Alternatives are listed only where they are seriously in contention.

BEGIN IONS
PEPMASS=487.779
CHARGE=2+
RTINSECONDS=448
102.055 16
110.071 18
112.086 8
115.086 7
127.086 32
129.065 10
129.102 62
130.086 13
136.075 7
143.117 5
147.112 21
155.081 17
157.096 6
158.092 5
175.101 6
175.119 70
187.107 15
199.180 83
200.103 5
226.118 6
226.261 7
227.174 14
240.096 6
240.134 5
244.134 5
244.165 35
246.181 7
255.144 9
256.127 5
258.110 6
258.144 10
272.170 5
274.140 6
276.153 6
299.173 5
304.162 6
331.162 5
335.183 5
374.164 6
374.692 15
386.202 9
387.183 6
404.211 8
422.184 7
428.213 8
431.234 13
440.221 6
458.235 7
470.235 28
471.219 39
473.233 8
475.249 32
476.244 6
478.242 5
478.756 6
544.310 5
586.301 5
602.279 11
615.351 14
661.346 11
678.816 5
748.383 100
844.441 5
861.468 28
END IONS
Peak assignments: 147.112 y1 +K; 276.153 y2 +E; 404.211 y3 +Q; 475.249 y4 +A; 661.346 y5 +K[+58.0055]; 748.383 y6 +S; 374.692 y6^2; 861.468 y7 +L; 431.234 y7^2; 227.174 b2 +LL; 129.102 y1-18; 130.086 y1-17; 258.144 y2-18; 386.202 y3-18; 387.183 y3-17; 844.441 y7-17; 199.180 a2; 473.233 SK[+58.0055]AQ internal; 102.055 immonium E
Putative IDs:
#1 LLSK[+58.0055]AQEK, leaning, 75%
Measured neutral mass: 973.543 Da

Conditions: For digestion, trypsin was used. Mass spectrometer used: Orbitrap Exploris 480.